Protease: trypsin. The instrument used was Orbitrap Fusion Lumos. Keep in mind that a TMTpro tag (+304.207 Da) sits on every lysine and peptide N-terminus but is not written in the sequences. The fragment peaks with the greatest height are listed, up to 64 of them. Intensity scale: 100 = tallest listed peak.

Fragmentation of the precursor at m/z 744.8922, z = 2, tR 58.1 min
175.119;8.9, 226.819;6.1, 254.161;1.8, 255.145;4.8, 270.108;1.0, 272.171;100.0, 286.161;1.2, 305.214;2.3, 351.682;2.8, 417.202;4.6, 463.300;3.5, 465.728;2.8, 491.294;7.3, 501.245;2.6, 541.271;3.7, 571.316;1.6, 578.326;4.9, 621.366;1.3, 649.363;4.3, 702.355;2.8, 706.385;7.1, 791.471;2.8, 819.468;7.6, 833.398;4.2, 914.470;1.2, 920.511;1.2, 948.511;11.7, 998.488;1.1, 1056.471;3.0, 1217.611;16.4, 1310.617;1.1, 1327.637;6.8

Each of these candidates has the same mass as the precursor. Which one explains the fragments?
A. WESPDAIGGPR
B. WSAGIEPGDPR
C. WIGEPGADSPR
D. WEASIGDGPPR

B
Per candidate, the matched b and y ions number 5 for A, 11 for B, 5 for C and 7 for D.

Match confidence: 99%
Fragment annotation: 175.12 y1, 254.16 y2-H2O, 255.15 y2-NH3, 270.11 internal-PGD, 272.17 y2, 305.21 whole tag, 463.30 a1, 491.29 b1, 541.27 y5, 578.33 b2, 621.37 a3, 649.36 b3, 706.39 b4, 791.47 a5, 819.47 b5, 920.51 a6, 948.51 b6, 998.49 y10, 1217.61 b9